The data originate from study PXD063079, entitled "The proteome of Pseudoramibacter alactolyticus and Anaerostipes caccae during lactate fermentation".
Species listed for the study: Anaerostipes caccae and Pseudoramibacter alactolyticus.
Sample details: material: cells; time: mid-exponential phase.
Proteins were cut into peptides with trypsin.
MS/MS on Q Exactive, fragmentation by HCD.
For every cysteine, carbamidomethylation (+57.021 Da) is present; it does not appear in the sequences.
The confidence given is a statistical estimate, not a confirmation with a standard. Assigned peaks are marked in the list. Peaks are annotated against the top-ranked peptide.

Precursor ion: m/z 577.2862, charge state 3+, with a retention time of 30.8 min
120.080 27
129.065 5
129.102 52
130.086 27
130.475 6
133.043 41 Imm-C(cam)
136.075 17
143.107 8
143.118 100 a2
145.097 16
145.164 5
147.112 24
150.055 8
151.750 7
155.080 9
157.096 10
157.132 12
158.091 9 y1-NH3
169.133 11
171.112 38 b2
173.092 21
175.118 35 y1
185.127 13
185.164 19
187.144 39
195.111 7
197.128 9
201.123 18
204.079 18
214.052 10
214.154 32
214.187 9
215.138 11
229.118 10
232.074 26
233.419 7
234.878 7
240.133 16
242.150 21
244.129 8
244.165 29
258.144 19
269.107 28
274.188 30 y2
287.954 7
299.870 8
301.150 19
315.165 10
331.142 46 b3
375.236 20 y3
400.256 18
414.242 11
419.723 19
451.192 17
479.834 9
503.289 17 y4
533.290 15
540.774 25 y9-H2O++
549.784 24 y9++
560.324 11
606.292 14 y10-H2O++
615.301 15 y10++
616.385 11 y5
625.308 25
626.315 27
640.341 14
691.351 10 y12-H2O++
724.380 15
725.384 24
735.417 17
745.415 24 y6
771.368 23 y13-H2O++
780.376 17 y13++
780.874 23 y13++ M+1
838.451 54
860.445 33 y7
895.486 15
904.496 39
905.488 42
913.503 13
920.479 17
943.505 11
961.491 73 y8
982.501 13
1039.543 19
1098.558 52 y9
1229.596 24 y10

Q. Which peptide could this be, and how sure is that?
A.
1. GLCAVMHTDELQTVR (confidence 99%)

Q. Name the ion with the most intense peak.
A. That peak, m/z 143.118, is a2: the first 2 residues (GL), charge 1+, minus CO.

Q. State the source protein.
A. DNA-directed RNA polymerase subunit alpha (rpoA, E6MHJ7, Pseudoramibacter alactolyticus), residues 84 to 98.

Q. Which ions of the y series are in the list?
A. y1, y2, y3, y4, y5, y6, y7, y8, y9, y10 and y13.